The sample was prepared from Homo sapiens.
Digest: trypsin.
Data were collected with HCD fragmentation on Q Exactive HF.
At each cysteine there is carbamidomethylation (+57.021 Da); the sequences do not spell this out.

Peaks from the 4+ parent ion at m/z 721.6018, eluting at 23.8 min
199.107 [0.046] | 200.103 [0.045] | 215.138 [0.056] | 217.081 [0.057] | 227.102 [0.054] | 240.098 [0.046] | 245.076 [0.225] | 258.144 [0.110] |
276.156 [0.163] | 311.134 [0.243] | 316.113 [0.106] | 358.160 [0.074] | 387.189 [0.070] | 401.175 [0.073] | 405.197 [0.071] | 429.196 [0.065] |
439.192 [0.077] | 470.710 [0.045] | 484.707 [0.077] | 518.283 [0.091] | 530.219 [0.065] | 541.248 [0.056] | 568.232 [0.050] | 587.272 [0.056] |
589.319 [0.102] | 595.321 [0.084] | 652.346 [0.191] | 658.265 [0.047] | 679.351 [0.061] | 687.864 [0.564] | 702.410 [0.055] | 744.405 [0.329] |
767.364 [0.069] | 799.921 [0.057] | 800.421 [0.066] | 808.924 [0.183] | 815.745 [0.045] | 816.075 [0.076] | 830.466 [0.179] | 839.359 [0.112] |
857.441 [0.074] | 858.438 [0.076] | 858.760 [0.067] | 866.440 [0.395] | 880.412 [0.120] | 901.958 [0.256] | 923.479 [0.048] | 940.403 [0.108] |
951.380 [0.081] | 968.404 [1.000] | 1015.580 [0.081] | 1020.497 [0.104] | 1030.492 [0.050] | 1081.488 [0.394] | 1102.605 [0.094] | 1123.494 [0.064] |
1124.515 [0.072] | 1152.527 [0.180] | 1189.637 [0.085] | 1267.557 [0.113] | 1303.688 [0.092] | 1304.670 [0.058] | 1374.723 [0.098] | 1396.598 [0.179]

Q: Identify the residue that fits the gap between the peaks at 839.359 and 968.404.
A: The gap is 129.045, which matches glutamate (E), residue mass 129.043.

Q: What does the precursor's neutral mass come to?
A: Applying (m/z − 1.00728) × 4 yields 2882.378 Da.

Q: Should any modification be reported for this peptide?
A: Yes, the following: cyclisation to pyroglutamate on the N-terminus.

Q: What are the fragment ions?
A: 200.103 [int(AQ)], 217.081 [int(DE-CO)], 245.076 [int(DE)], 258.144 [y2-H2O], 276.156 [y2], 311.134 [b3], 316.113 [int(ADE)], 358.160 [int(DEL)], 387.189 [y3-H2O], 401.175 [int(ERD)], 405.197 [y3], 429.196 [int(DELA)], 439.192 [b4], 484.707 [b8²⁺], 518.283 [y4], 530.219 [int(ERDE)], 541.248 [b9²⁺], 568.232 [b5], 589.319 [y5], 595.321 [y12²⁺], 652.346 [y13²⁺], 679.351 [y14-NH3²⁺], 687.864 [y14²⁺], 702.410 [y6], 744.405 [y15²⁺], 799.921 [y16-H2O²⁺], 800.421 [y16-NH3²⁺], 808.924 [y16²⁺], 815.745 [y23³⁺], 816.075 [y23³⁺ iso1], 830.466 [y8], 839.359 [b7], 857.441 [y17-H2O²⁺], 866.440 [y17²⁺], 901.958 [y18²⁺], 951.380 [b8-NH3], 968.404 [b8], 1015.580 [y10], 1081.488 [b9], 1102.605 [y11], 1152.527 [b10], 1189.637 [y12], 1267.557 [b11], 1303.688 [y13], 1374.723 [y14], 1396.598 [b12]

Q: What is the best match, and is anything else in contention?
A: [Gln->pyro-Glu]-QAQQERDELADEIANSSGKGALALEEK - near certain, 99%